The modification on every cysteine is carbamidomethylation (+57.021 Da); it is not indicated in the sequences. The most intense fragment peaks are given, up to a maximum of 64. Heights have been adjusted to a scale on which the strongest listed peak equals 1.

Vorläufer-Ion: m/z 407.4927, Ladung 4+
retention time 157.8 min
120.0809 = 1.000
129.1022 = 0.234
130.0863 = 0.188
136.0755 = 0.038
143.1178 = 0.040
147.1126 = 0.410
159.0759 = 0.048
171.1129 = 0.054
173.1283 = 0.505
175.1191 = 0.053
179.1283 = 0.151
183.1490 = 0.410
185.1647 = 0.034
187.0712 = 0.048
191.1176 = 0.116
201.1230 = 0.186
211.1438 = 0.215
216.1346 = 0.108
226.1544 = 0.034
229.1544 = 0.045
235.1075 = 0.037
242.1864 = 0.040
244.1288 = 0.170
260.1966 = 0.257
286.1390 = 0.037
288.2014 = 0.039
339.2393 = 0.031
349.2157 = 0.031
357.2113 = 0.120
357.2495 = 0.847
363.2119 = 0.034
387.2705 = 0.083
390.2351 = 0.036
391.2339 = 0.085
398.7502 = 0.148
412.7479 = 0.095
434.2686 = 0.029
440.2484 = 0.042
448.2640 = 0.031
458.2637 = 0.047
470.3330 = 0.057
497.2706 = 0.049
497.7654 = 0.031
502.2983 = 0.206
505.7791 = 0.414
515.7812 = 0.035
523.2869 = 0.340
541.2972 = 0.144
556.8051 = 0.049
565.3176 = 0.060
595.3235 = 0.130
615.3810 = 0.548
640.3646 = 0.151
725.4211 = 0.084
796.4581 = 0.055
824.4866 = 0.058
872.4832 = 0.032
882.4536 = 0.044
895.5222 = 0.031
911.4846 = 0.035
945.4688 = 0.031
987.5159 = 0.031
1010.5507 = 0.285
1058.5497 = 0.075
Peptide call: KPKEELVADFLPLK
Probability: 99%
Modifications: none | Chemical formula: C77H127N17O21 | Theoretical neutral mass: 1625.9392 Da | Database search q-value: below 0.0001 | Neutral mass: 1625.942 Da | Order taken from the database: K1-P2, K3-L6
Identified fragments:
120.0809: imm F
357.2495: y3
505.7791: b9 2+
147.1126: y1
183.1490: int(LP-CO)
1010.5507: b9
260.1966: y2
129.1022: y1-H2O
211.1438: int(LP)
130.0863: y1-NH3
179.1283: y3 2+
412.7479: b7 2+
725.4211: b6
824.4866: b7
470.3330: y4
171.1129: int(VA)
497.2706: b9-NH3 2+
159.0759: int(AD-CO)
187.0712: int(AD)
143.1178: int(VA-CO)
242.1864: y2-H2O
286.1390: int(VAD)
363.2119: b6 2+
226.1544: b2
339.2393: y3-H2O
895.5222: b8
448.2640: b8 2+

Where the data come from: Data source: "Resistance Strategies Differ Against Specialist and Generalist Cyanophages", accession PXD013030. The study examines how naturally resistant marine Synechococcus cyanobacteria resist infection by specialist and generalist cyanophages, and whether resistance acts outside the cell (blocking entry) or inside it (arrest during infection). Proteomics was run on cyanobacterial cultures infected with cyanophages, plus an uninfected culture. Recorded for this sample: organism: Synechococcus; treatment: cyanophage infection. Digestion of the proteins employed trypsin. These are HCD spectra acquired on Q Exactive.